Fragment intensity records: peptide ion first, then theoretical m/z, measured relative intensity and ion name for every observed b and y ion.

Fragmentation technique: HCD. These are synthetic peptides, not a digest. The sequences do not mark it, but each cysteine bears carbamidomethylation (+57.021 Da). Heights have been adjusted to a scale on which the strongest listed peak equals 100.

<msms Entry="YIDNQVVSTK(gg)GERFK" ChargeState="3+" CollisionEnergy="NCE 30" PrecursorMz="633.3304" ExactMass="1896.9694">
<mass_to_charge>147.113 277.155 294.181 392.182 439.746 450.282 490.270 533.786 579.325 583.320 632.854 634.283 636.346 696.883 733.352 753.905 802.905 811.418 867.960 878.484 979.532 1066.564 1165.632 1264.701</mass_to_charge>
<rel>3 10 2 3 2 4 2 8 1 11 10 3 9 8 1 17 16 100 18 5 5 20 15 4</rel>
<assignment>"y1" "b2" "y2" "b3" "y6++" "y3" "y7++" "y8++" "y4" "y9++" "y10++" "b5" "y5" "y11++" "b6" "y12++" "b13++" "y13++" "y14++" "y6" "y7" "y8" "y9" "y10"</assignment>
</msms>

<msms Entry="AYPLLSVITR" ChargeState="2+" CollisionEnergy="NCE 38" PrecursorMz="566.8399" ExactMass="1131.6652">
<mass_to_charge>175.119 235.108 276.167 332.160 389.251 449.790 488.319 558.329 575.351 688.435 801.519 898.572</mass_to_charge>
<rel>10 7 4 4 7 11 11 1 60 100 45 63</rel>
<assignment>"y1" "b2" "y2" "b3" "y3" "y8++" "y4" "b5" "y5" "y6" "y7" "y8"</assignment>
</msms>

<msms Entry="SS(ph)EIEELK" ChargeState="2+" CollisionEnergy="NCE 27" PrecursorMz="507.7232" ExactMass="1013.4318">
<mass_to_charge>147.113 255.038 260.197 316.187 384.080 389.239 518.282 631.366 760.409 868.334 927.407</mass_to_charge>
<rel>65 16 93 8 4 28 99 100 37 5 7</rel>
<assignment>"y1" "b2" "y2" "y5++" "b3" "y3" "y4" "y5" "y6" "b7" "y7"</assignment>
</msms>

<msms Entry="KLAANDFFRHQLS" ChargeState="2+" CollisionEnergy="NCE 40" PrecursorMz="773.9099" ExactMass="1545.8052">
<mass_to_charge>106.050 110.071 242.186 313.223 347.193 384.261 484.251 613.330 640.353 664.847 787.421 907.467 934.489 1049.516 1063.568 1163.559 1234.596 1305.633 1418.718</mass_to_charge>
<rel>9 56 22 22 3 9 34 9 22 9 28 6 100 31 6 31 34 53 16</rel>
<assignment>"y1" "imm. H" "b2" "b3" "y3" "b4" "y4" "b6" "y5" "b11++" "y6" "b8" "y7" "y8" "b9" "y9" "y10" "y11" "y12"</assignment>
</msms>

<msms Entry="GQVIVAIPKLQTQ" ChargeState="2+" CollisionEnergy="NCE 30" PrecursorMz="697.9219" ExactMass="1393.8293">
<mass_to_charge>147.076 186.087 248.124 285.156 376.183 398.240 497.308 568.345 681.429 714.414 827.499 898.536 997.604 1110.688 1248.767</mass_to_charge>
<rel>100 61 12 76 18 24 3 52 12 91 15 24 21 9 6</rel>
<assignment>"y1" "b2" "y2" "b3" "y3" "b4" "b5" "b6" "b7" "y6" "y7" "y8" "y9" "y10" "b12"</assignment>
</msms>

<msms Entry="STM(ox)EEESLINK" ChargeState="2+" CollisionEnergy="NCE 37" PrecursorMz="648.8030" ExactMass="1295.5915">
<mass_to_charge>147.113 189.087 261.156 336.122 374.240 465.165 487.324 574.356 703.398 832.441 961.484 1108.519</mass_to_charge>
<rel>24 15 100 7 38 6 11 25 19 25 21 4</rel>
<assignment>"y1" "b2" "y2" "b3" "y3" "b4" "y4" "y5" "y6" "y7" "y8" "y9"</assignment>
</msms>

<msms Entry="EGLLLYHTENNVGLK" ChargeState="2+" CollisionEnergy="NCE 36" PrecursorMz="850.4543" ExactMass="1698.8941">
<mass_to_charge>147.113 187.071 260.197 300.155 317.218 413.239 416.287 506.265 526.324 530.330 587.796 644.373 689.387 692.349 700.880 773.415 826.446 874.463 927.493 1011.522 1056.536 1170.579 1174.585 1284.622 1287.669 1383.690 1400.753 1440.712</mass_to_charge>
<rel>36 52 13 100 41 27 14 15 6 9 5 18 2 1 2 17 6 36 4 36 4 4 25 8 11 2 2 4</rel>
<assignment>"y1" "b2" "y2" "b3" "y3" "b4" "y4" "y9++" "b5" "y5" "y10++" "y6" "b6" "b12++" "y12++" "y7" "b7" "y8" "b8" "y9" "b9" "b10" "y10" "b11" "y11" "b12" "y12" "b13"</assignment>
</msms>

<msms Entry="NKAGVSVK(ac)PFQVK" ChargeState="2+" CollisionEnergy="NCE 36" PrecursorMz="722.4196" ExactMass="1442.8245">
<mass_to_charge>147.113 243.145 246.181 314.182 371.204 374.240 470.272 521.308 557.304 618.361 656.373 665.398 788.466 826.478 887.535 974.567 1073.635 1130.657 1201.694</mass_to_charge>
<rel>8 22 7 19 7 8 7 6 2 100 4 2 25 9 6 26 7 25 27</rel>
<assignment>"y1" "b2" "y2" "b3" "b4" "y3" "b5" "y4" "b6" "y5" "b7" "y12++" "y6" "b8" "y7" "y8" "y9" "y10" "y11"</assignment>
</msms>

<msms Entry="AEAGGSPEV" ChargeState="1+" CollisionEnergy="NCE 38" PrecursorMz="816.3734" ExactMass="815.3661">
<mass_to_charge>118.086 201.087 247.129 272.124 329.146 344.182 386.167 431.214 473.199</mass_to_charge>
<rel>2 34 15 6 3 100 3 7 2</rel>
<assignment>"y1" "b2" "y2" "b3" "b4" "y3" "b5" "y4" "b6"</assignment>
</msms>

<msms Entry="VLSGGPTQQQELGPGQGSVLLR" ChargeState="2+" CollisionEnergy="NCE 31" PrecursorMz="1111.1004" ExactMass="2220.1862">
<mass_to_charge>175.119 213.160 288.203 401.287 414.235 500.355 587.388 612.335 644.409 740.394 741.407 772.468 829.489 868.452 904.487 926.542 932.997 961.508 983.563 996.511 1005.024 1096.647 1125.553 1225.690 1238.638 1295.659 1353.749 1481.807 1609.866 1710.913 1807.966</mass_to_charge>
<rel>19 5 12 19 3 6 6 3 26 7 3 6 5 5 6 52 2 2 100 7 2 34 4 23 2 1 20 17 6 2 2</rel>
<assignment>"y1" "b2" "y2" "y3" "b5" "y4" "y5" "b7" "y6" "b8" "y14++" "y7" "y8" "b9" "y17++" "y9" "y18++" "y19++" "y10" "b10" "y20++" "y11" "b11" "y12" "b12" "b13" "y13" "y14" "y15" "y16" "y17"</assignment>
</msms>

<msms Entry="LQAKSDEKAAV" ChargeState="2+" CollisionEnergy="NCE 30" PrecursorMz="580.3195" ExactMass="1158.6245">
<mass_to_charge>118.086 189.123 242.150 260.160 313.187 450.743 459.748 486.261 517.298 521.780 523.777 643.341 719.357 772.384 847.452 900.479 918.489 971.516</mass_to_charge>
<rel>10 25 80 10 30 30 20 75 15 100 15 15 20 20 35 30 50 15</rel>
<assignment>"y1" "y2" "b2" "y3" "b3" "b8++" "y9++" "b9++" "y5" "b10++" "y10++" "b6" "y7" "b7" "y8" "b8" "y9" "b9"</assignment>
</msms>

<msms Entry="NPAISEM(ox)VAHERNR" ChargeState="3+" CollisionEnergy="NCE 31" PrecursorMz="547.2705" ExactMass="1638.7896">
<mass_to_charge>175.119 212.103 223.135 283.140 356.186 391.704 396.224 441.239 445.263 483.256 514.756 579.278 622.794 679.336 714.854 763.381</mass_to_charge>
<rel>2 28 1 17 2 3 3 2 2 2 7 16 100 71 45 5</rel>
<assignment>"y1" "b2" "y3++" "b3" "y5++" "y6++" "b4" "y7++" "y3" "b5" "y8++" "y9++" "y10++" "y11++" "y12++" "y13++"</assignment>
</msms>

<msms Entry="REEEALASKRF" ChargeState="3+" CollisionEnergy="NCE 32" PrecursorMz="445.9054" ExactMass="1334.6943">
<mass_to_charge>269.161 272.622 286.151 304.679 308.140 322.187 361.221 396.740 415.194 450.282 537.314 544.236 608.352 615.273 721.436 728.357 792.473 799.394</mass_to_charge>
<rel>9 2 5 13 2 5 5 1 19 10 53 69 88 100 14 21 3 2</rel>
<assignment>"y4++" "b4++" "b2" "y5++" "b5++" "y2" "y6++" "y7++" "b3" "y3" "y4" "b4" "y5" "b5" "y6" "b6" "y7" "b7"</assignment>
</msms>